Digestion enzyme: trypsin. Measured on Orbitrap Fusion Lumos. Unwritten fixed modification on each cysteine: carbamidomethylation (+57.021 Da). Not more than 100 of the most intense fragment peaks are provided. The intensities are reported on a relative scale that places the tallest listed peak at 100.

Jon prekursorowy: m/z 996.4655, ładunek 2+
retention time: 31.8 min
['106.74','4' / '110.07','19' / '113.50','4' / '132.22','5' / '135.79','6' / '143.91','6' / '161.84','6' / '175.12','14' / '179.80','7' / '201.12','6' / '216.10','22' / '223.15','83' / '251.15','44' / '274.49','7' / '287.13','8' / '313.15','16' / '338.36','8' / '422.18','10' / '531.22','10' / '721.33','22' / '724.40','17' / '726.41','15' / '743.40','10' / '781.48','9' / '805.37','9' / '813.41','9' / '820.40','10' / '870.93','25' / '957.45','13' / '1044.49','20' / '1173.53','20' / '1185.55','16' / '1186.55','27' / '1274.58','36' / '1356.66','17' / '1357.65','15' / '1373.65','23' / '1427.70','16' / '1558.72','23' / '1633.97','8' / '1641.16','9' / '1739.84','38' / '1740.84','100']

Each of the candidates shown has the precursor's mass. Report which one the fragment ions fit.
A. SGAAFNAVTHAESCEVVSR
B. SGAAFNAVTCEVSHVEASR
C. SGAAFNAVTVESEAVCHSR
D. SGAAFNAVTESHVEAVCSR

Choice D, SGAAFNAVTESHVEAVCSR. The b and y ion matches total 7 for A, 7 for B, 7 for C and 12 for D.

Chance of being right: 99%
Peak annotations:
110.07: immonium H
175.12: y1
216.10: b3
287.13: b4
422.18: y3
531.22: b6-NH3
721.33: y6
820.40: y7
957.45: y8
1044.49: y9
1173.53: y10
1274.58: y11
1373.65: y12
1558.72: y14